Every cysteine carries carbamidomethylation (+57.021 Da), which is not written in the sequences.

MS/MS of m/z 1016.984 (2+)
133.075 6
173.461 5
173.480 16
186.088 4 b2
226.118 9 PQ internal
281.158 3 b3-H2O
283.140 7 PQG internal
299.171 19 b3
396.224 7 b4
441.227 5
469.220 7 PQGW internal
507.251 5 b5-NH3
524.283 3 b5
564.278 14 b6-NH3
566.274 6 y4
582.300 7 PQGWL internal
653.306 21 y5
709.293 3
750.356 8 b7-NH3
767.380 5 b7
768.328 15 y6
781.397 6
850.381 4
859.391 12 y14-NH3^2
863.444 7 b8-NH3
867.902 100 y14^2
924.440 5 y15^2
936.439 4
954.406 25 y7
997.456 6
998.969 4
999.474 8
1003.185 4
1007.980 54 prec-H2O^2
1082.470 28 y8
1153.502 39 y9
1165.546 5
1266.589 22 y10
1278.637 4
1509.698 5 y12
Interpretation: QGLPQGWLAQWDSNYNR, confident, 99%
PTMs: none; Calculated mass: 2031.9551 Da; Share of listed intensity explained: 85%; Bonds covered: 11 of 16; Protein: Fungal protein (wwm1, B6K367); Species: Schizosaccharomyces japonicus; Observed mass: 2031.953 Da; Residues the ladder does not order: Q1-G2, G6-W7, N14-R17

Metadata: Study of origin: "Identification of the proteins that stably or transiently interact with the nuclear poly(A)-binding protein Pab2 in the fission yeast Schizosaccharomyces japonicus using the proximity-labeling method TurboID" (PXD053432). Material from Schizosaccharomyces japonicus was analysed. Sample conditions: material: vegetative cells; genotype: Pab2-TurboID fusion; treatment: bait: Pab2-TurboID proximity labeling; extract: streptavidin enrichment of biotinylated proteins. enzyme=trypsin. Acquisition: HCD on Orbitrap Fusion.